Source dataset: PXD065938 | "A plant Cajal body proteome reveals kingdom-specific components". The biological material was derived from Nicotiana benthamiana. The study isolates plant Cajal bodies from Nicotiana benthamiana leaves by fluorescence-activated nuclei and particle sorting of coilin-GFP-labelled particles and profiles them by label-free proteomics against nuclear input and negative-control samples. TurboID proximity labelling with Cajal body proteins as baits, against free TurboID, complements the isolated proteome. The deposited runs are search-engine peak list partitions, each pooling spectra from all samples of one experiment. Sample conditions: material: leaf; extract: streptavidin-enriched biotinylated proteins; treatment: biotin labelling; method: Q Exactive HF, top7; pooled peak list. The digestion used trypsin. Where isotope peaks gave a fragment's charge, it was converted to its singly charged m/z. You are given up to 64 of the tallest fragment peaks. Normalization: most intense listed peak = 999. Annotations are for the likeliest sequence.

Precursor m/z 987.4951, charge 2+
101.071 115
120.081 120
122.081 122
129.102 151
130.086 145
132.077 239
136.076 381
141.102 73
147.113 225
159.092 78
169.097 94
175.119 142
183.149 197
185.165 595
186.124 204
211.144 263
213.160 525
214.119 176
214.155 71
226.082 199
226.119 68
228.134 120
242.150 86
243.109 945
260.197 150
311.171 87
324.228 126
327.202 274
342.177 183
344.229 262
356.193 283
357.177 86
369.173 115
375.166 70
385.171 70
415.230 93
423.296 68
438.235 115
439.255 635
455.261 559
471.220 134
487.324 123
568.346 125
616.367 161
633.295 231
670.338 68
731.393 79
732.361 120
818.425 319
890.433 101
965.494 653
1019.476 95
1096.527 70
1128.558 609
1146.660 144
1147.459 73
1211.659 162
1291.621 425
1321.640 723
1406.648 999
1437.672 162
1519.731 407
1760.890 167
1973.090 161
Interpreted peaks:
147.113	y1
260.197	y2
487.324	y4
616.367	y5
731.393	y6
818.425	y7
965.494	y8
1128.558	y9
1291.621	y10
1406.648	y11
1519.731	y12
213.160	b2
327.202	b3
455.261	b4
568.346	b5
129.102	y1-H2O
130.086	y1-NH3
438.235	b4-NH3
185.165	a2
186.124	internal-VN-CO
214.119	internal-VN
214.155	internal-QI-CO
228.134	internal-NL
242.150	internal-QI
243.109	internal-NQ
342.177	internal-VNQ
356.193	internal-NQI
357.177	internal-QID
471.220	internal-NQID
101.071	imm(Q)
120.081	imm(F)
136.076	imm(Y)
Best hit: IVNQIDYYFSDENLIK, probability 0.99
Modified residues: none
Elemental formula: C91H136N20O29
Share of listed intensity explained: 64%
Backbone bonds with an ion: 13 of 15
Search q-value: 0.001
Precursor neutral mass: 1972.976 Da